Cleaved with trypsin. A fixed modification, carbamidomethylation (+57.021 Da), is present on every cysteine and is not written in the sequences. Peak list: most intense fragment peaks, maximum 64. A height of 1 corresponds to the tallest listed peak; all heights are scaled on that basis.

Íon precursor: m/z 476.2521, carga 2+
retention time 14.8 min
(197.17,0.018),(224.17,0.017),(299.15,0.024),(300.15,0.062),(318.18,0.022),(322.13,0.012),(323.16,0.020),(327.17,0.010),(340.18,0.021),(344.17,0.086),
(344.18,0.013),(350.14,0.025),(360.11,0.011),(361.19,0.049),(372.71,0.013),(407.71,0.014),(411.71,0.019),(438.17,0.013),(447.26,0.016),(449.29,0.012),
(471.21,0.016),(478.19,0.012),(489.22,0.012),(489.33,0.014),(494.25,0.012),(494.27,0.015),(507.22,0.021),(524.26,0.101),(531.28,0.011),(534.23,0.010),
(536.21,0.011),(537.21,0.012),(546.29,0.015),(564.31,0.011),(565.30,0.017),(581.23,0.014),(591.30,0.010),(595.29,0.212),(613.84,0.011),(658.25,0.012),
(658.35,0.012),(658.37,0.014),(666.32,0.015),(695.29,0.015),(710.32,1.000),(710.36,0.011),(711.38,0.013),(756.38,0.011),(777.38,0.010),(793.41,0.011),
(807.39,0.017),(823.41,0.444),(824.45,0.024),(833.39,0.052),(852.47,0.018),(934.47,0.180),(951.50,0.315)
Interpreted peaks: 361.19 y2 +WR; 524.26 y3 +Y; 595.29 y4 +A; 710.32 y5 +D; 823.41 y6 +I; 777.38 b6; 344.17 y2-NH3; 340.18 b3-NH3; 951.50 parent; 300.15 int(IDA); 536.21 int(DAYW)
Putative IDs: {"KIDAYWR": "99%"}
Mods: none | Theoretical neutral mass: 950.4974 Da | Mass error: -8.1 ppm | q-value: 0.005 | Specificity: one end was not made by the enzyme | Residues the ladder does not order: none